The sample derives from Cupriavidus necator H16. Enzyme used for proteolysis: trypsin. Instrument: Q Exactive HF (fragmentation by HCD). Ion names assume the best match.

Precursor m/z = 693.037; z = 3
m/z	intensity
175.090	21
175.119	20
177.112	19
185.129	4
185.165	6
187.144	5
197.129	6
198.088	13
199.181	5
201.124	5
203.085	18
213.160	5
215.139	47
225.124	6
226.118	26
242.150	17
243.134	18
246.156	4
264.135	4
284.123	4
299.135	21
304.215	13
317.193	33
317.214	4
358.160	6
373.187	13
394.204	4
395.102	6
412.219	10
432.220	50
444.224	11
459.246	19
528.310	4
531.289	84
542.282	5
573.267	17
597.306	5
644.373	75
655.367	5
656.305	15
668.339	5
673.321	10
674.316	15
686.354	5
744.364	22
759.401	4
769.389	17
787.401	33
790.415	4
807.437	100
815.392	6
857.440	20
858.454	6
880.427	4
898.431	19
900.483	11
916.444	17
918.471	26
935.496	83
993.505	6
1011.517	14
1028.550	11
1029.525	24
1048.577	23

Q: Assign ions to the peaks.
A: y1 +R = 175.119, y2 +A = 246.156, y3 +A = 317.193, y4 +D = 432.220, y5 +V = 531.289, y6 +L = 644.373, y7 +Y = 807.437, y8 +Q = 935.496, y9 +I = 1048.577, b2 +EL = 243.134, b6 = 686.354, b7 +E = 815.392, b8 +T = 916.444, b9 +L = 1029.525, y7-NH3 = 790.415, y8-NH3 = 918.471, y8-H2O 2+ = 459.246, b2-H2O = 225.124, b5-H2O = 597.306, b6-H2O = 668.339, b8-H2O = 898.431, b9-H2O = 1011.517, a2 = 215.139, a7 = 787.401, internal LV-CO = 185.165, internal LV = 213.160, internal PQ = 226.118, internal IQ = 242.150, internal PQF = 373.187, internal PQFA = 444.224, internal PQFAE = 573.267, internal PQFAET = 674.316

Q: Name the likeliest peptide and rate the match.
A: ELPQFAETLIQYLVDAAR [secure, 99%]